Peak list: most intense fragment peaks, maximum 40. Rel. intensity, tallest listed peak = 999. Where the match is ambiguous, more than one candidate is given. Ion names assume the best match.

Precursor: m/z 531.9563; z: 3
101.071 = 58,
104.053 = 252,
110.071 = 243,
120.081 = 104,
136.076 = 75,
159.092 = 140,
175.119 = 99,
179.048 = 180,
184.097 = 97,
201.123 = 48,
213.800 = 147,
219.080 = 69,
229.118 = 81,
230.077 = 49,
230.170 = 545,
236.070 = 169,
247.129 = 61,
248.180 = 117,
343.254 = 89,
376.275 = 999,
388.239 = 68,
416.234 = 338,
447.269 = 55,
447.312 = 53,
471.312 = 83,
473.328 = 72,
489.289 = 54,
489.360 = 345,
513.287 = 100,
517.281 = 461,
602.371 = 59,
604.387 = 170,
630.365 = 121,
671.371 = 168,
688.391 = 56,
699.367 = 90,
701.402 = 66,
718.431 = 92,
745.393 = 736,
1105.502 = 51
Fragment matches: -
Suggested sequence: no confident match
Precursor neutral mass: 1592.847 Da

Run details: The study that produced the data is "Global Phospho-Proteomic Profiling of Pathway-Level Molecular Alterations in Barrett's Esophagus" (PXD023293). The sample was prepared from Homo sapiens. Experimental condition: material: esophageal biopsy; multiplexed: Barrett's esophagus, paired adjacent normal and non-Barrett's control biopsies. Digestion of the proteins employed trypsin. The mass spectrometer was Q Exactive HF-X. Note that fragments of known charge are reported as if singly charged.